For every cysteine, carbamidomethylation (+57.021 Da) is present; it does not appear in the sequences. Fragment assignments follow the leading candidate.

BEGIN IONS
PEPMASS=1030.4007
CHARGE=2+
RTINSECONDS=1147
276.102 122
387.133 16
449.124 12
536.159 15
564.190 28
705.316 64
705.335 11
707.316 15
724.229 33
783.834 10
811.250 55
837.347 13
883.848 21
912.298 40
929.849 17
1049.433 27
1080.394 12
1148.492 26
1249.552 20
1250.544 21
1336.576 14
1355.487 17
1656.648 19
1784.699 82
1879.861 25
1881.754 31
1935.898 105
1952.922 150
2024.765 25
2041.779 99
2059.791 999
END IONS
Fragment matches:
  276.102 y2+ +PC
  564.190 y4+ +CQ
  724.229 y5+ +C
  811.250 y6+ +S
  912.298 y7+ +T
  1355.487 y11+
  705.316 b5+
  1049.433 b8+ +PSC
  1148.492 b9+ +V
  1249.552 b10+ +T
  1336.576 b11+ +S
  1656.648 b13+ +CC
  1784.699 b14+ +Q
  1881.754 b15+ +P
  387.133 y3-NH3+
  883.848 b14-H2O++
  2059.791 precursor+
  536.159 int. SCCQ
  1250.544 b10+ isotope
Assignment: TTCWRPSCVTSCCQPC (confident)
Calculated mass: 2058.7838 Da
Precursor mass error: +1.5 ppm
Backbone bonds with an ion: 9 of 15
Precursor neutral mass: 2058.787 Da
Residues the ladder does not order: T1-R5, P6-C8

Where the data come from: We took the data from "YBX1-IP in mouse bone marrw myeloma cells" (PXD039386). Taxonomy: Mus musculus. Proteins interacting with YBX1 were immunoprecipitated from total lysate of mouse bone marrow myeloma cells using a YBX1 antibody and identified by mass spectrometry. Conditions of this sample: material: bone marrow myeloma cells; treatment: immunoprecipitation with anti-YBX1 antibody; extract: YBX1 immunoprecipitate, in-gel trypsin digest. The sample was digested using trypsin. Instrument = Q Exactive HF; fragmentation = CID.